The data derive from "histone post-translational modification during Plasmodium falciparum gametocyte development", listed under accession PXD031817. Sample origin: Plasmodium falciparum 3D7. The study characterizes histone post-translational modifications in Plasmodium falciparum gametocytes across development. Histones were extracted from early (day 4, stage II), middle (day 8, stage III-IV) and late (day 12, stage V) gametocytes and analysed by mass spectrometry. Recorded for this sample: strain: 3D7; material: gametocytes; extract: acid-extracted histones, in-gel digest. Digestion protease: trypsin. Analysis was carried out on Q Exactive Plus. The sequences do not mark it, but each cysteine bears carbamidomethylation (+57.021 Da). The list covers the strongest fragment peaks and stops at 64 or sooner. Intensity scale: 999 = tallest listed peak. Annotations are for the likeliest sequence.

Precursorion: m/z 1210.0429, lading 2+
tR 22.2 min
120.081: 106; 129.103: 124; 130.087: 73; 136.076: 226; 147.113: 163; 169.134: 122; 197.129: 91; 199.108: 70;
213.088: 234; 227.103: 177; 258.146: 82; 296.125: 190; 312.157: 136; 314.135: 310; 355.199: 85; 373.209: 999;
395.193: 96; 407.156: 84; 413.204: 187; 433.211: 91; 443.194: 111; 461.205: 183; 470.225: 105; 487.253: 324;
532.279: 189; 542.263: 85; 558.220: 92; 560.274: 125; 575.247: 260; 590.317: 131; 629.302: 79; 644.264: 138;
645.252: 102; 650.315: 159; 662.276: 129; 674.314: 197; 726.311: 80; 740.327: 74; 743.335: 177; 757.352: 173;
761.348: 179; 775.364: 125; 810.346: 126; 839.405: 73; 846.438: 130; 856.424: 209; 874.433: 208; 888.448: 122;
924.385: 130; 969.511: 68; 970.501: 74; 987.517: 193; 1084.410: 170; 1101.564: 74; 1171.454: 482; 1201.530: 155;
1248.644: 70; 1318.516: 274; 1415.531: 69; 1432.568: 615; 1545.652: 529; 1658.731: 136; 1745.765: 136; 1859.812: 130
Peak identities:
  147.113 y1 +K
  373.209 y3 +PE
  487.253 y4 +N
  650.315 y5 +Y
  810.346 y6 +C
  924.385 y7 +N
  1171.454 y9 +SC
  1318.516 y10 +F
  1432.568 y11 +N
  1545.652 y12 +I
  1658.731 y13 +I
  1745.765 y14 +S
  1859.812 y15 +N
  197.129 b2 +VP
  312.157 b3 +D
  413.204 b4 +T
  560.274 b5 +F
  674.314 b6 +N
  761.348 b7 +S
  874.433 b8 +I
  987.517 b9 +I
  1101.564 b10 +N
  129.103 y1-H2O
  130.087 y1-NH3
  258.146 y2-H2O
  355.199 y3-H2O
  470.225 y4-NH3
  1415.531 y11-NH3
  395.193 b4-H2O
  542.263 b5-H2O
  743.335 b7-H2O
  856.424 b8-H2O
  969.511 b9-H2O
  169.134 a2
  532.279 a5
  846.438 a8
  1201.530 p-NH3(2+)
  199.108 internal-PE-CO
  213.088 internal-PD
  227.103 internal-PE
  296.125 internal-PDT-H2O
  314.135 internal-PDT
  461.205 internal-PDTF
  575.247 internal-PDTFN
  662.276 internal-PDTFNS
  120.081 imm. F
  136.076 imm. Y
Candidates:
#1 VPDTFNSIINFSCNCYNPEK, very high
Mods: only the fixed ones | Calculated monoisotopic mass: 2418.0620 Da | Matched intensity: 84% | Protein: Gametocyte surface protein P230 (PFS230, P68874) | Organism: Plasmodium falciparum | Observed mass: 2418.071 Da | Order taken from the database: V1-P2, S12-C13, P18-E19